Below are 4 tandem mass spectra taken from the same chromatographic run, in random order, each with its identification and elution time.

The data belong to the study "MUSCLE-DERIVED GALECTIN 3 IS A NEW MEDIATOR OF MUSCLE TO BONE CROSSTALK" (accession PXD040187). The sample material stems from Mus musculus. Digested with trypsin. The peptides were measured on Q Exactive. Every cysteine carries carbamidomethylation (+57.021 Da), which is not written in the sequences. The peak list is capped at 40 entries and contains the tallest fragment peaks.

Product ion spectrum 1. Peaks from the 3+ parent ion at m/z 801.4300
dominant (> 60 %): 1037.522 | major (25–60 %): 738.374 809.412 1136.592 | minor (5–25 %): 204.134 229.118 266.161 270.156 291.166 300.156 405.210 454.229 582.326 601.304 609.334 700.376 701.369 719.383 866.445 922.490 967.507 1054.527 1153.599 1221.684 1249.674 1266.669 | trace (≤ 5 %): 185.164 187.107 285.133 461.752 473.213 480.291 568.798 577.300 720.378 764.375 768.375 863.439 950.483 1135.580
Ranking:
1) (ac)-ARPLEEALDVIVSTFHKYSGK: 99%
Explained peaks: 187.107 (y2-NH3); 204.134 (y2); 229.118 (internal LD); 266.161 (internal HK); 270.156 (b2); 285.133 (internal FH); 291.166 (y3); 300.156 (internal ALD); 405.210 (b7++); 454.229 (y4); 461.752 (b8++); 473.213 (internal STFH); 480.291 (b4); 568.798 (b10++); 577.300 (y10++); 582.326 (y5); 609.334 (b5); 701.369 (y6-H2O); 719.383 (y6); 738.374 (b6); 809.412 (b7); 866.445 (y7); 922.490 (b8); 1037.522 (b9); 1054.527 (y9); 1135.580 (y10-H2O); 1136.592 (b10); 1153.599 (y10); 1221.684 (a11); 1249.674 (b11); 1266.669 (y11)
RT: 95.8 min

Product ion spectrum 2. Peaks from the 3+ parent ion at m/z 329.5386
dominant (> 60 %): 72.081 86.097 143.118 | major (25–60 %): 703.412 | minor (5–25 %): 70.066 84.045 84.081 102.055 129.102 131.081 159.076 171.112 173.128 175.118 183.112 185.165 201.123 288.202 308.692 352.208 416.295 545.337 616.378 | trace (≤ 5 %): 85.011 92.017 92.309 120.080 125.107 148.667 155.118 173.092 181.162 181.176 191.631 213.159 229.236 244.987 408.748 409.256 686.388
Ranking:
1) AVLSAEKLR: 99%
Explained peaks: 72.081 (Imm-V); 84.045 (Imm-E-H2O); 84.081 (Imm-K-NH3); 86.097 (Imm-L/I); 102.055 (Imm-E); 131.081 (internal SA-CO); 143.118 (a2); 159.076 (internal SA); 171.112 (b2); 173.128 (internal LS-CO); 175.118 (y1); 183.112 (internal LS-H2O); 185.165 (internal VL-CO); 201.123 (internal LS); 213.159 (internal VL); 288.202 (y2); 308.692 (y5++); 352.208 (y6++); 408.748 (y7++); 416.295 (y3); 545.337 (y4); 616.378 (y5); 686.388 (y6-NH3); 703.412 (y6)
RT: 24.9 min

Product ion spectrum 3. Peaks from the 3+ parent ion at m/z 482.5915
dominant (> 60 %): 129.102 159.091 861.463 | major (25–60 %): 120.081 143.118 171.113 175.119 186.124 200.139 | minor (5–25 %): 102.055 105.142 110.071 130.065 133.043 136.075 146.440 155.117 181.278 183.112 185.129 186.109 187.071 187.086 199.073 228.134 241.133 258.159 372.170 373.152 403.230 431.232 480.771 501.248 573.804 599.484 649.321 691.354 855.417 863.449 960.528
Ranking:
1) LGEWVGLCKIDR: 99%
Explained peaks: 102.055 (Imm-E); 133.043 (Imm-C(cam)); 143.118 (a2); 159.091 (Imm-W); 171.113 (b2); 175.119 (y1); 187.071 (internal GE); 373.152 (internal GEW); 403.230 (y3); 431.232 (y7++); 480.771 (y8++); 573.804 (y9++); 691.354 (y5); 861.463 (y7); 960.528 (y8)
RT: 52.3 min

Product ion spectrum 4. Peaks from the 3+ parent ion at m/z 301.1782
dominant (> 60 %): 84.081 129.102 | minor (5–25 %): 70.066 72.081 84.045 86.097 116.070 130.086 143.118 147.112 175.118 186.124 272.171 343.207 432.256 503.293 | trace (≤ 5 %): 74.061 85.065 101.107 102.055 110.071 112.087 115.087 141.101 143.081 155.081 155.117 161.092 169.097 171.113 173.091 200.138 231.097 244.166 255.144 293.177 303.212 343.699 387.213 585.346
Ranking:
1) KSTGGKAPR: 99%
Explained peaks: 70.066 (Imm-P); 74.061 (Imm-T); 84.081 (Imm-K-NH3); 101.107 (a1); 112.087 (Imm-R-NH3); 175.118 (y1); 255.144 (y2-NH3); 272.171 (y2); 293.177 (y6++); 343.207 (y3); 343.699 (y7++); 387.213 (y8++); 585.346 (y6)
RT: 0.7 min